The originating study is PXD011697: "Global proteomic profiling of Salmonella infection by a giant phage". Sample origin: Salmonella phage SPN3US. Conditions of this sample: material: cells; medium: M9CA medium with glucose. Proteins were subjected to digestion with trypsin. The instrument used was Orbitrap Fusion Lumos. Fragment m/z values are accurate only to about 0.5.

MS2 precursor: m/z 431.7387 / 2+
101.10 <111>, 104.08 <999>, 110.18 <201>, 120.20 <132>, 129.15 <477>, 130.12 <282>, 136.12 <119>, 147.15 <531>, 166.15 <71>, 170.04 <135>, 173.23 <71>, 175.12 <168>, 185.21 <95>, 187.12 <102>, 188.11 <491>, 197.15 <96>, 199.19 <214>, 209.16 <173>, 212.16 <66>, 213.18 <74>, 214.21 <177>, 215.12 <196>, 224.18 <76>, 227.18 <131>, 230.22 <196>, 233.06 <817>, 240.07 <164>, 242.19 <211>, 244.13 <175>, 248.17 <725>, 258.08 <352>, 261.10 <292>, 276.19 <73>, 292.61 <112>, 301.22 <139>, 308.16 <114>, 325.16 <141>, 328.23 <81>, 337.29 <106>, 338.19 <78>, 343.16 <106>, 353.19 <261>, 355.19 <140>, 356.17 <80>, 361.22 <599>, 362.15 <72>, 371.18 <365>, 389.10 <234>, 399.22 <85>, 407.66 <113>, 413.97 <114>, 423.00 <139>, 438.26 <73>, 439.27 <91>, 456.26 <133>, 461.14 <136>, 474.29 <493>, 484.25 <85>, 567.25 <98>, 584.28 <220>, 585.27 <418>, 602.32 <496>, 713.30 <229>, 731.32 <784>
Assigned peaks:
147.15,y1
248.17,y2
361.22,y3
474.29,y4
602.32,y5
731.32,y6
261.10,b2
389.10,b3
129.15,y1-H2O
343.16,y3-H2O
456.26,y4-H2O
371.18,b3-H2O
484.25,b4-H2O
233.06,a2
423.00,prec-H2O 2+
362.15,y3 M+1
Peptide candidates:
1. MEQILTK (99%)
Calculated monoisotopic mass: 861.4630 Da | Measured neutral mass: 861.463 Da | Order taken from the database: none